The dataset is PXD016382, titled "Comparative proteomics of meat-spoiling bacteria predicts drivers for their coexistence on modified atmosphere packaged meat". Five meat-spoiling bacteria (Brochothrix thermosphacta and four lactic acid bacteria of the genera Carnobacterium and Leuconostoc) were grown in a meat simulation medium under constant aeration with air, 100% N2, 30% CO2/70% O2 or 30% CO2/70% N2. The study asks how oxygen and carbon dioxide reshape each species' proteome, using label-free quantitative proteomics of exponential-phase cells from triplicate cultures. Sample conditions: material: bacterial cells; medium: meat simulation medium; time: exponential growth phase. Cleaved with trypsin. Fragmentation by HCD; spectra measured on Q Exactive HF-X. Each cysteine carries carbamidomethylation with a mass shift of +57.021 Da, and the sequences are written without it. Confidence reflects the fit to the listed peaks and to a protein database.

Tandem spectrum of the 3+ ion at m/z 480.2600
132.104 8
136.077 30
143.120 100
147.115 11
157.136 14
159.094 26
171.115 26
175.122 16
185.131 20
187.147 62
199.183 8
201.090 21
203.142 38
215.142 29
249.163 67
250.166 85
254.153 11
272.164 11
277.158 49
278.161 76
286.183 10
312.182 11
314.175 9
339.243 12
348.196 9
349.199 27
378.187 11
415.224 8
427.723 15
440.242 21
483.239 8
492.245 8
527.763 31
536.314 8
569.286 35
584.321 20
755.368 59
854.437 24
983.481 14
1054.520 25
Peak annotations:
175.122 → y1
312.182 → y2
440.242 → y3
569.286 → y4
755.368 → y5
378.187 → y5^2
854.437 → y6
427.723 → y6^2
983.481 → y7
492.245 → y7^2
1054.520 → y8
527.763 → y8^2
171.115 → b2
272.164 → b3
483.239 → y7-H2O^2
254.153 → b3-H2O
143.120 → a2
157.136 → internal-LA-CO
185.131 → internal-LA
187.147 → internal-LT-CO
201.090 → internal-AE
215.142 → internal-LT
314.175 → internal-LAE
415.224 → internal-TLAE
159.094 → imm W
Leading candidate: GLTLAEVWEQHR - 0.99
Calculated mass: 1437.7365 Da; Matched intensity: 57%; Cleavages seen: 10 of 11; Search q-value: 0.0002; From protein: Mannose-6-phosphate isomerase (manA, A0AAW9JL77); Position in protein: 57-68